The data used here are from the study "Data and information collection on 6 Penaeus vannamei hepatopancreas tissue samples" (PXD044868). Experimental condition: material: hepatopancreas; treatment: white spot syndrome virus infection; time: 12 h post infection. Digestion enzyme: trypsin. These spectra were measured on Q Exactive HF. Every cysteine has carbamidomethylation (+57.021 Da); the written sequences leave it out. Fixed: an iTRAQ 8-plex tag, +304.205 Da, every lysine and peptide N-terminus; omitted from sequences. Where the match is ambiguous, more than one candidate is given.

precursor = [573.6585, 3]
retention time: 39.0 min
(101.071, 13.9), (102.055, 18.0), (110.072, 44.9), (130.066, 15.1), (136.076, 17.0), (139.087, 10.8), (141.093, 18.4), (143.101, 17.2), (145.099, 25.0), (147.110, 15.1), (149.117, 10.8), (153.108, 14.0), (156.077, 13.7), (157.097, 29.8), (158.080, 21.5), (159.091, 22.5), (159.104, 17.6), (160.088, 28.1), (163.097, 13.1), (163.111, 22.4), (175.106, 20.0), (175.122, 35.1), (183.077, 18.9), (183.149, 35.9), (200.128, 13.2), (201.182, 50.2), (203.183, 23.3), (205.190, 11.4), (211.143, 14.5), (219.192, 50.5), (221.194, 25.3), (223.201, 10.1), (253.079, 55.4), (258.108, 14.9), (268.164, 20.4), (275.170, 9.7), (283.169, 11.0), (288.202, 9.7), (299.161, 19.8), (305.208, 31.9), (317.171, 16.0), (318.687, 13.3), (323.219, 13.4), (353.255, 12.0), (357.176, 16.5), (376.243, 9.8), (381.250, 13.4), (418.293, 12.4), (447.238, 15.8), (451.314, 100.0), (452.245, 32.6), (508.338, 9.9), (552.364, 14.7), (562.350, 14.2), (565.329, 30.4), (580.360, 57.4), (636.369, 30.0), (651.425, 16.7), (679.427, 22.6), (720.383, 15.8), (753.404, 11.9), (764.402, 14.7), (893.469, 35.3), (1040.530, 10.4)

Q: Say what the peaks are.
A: 451.314 is y1 | 580.360 is y2 | 679.427 is y3 | 452.245 is b1 | 565.329 is b2 | 636.369 is b3 | 893.469 is b5 | 1040.530 is b6 | 562.350 is y2-H2O | 101.071 is imm. Q | 102.055 is imm. E

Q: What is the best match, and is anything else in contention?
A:
  M[Oxidation]LAQEFVEK | firm, 99%

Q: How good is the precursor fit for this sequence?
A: Using the theoretical m/z of 573.6584, one obtains an error of +0.1 ppm.

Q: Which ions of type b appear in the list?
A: b1, b2, b3, b5 and b6.

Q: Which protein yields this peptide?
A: Putative UDP-glucose:glycoprotein glucosyltransferase (C7M84_012517, A0A423SYE3), residues 617 to 625 (not unique: other genes encoding it, 1).